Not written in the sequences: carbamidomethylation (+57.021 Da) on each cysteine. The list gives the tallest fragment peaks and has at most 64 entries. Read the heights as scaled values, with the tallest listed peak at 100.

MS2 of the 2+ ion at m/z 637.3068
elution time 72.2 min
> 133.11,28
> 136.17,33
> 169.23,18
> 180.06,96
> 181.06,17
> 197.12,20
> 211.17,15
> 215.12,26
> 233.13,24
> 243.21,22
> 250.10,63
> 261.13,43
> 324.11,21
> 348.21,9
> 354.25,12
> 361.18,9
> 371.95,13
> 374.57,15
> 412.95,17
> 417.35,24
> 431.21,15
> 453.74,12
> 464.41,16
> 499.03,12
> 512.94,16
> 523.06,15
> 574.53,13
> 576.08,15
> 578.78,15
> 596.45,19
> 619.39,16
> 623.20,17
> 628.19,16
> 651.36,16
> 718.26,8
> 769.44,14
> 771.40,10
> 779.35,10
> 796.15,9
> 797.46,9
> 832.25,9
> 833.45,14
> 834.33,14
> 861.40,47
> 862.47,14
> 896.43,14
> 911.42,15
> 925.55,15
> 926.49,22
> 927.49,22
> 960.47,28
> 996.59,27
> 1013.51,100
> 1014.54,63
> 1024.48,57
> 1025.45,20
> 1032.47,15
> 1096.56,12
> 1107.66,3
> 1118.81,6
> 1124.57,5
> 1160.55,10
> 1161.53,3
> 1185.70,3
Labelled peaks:
m/z 250.10: y_2
m/z 623.20: y_5
m/z 779.35: y_6
m/z 926.49: y_7
m/z 1013.51: y_8
m/z 1160.55: y_9
m/z 261.13: b_2
m/z 348.21: b_3
m/z 651.36: b_5
m/z 861.40: b_7
m/z 1024.48: b_8
m/z 512.94: b_8 2+
m/z 233.13: a_2
m/z 833.45: a_7
m/z 628.19: p-H2O 2+
m/z 136.17: imm(Y)
m/z 862.47: b_7 isotope
m/z 1014.54: y_8 isotope
m/z 1025.45: b_8 isotope
m/z 1161.53: y_9 isotope
Putative peptide: LM(+15.99)SFRPIYCA - very high
Monoisotopic mass: 1272.5995 Da
Mass error: -0.4 ppm
Explained intensity: 45%
Cleavages seen: 7 of 9
From protein: Crystallin, beta A1, like 1 (cryba1l1, A0A8M1N5I8)
Location: 103-112
Taxon: Danio rerio
Order not shown by the fragments: P6-I7, C9-A10

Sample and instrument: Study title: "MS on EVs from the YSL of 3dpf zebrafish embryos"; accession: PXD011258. organism=Danio rerio. Experimental condition: material: extracellular vesicles. Cleavage enzyme: trypsin. Instrument used: LTQ Orbitrap. Fragmentation used: HCD. The fragment scans are low resolution (about ±0.5 m/z).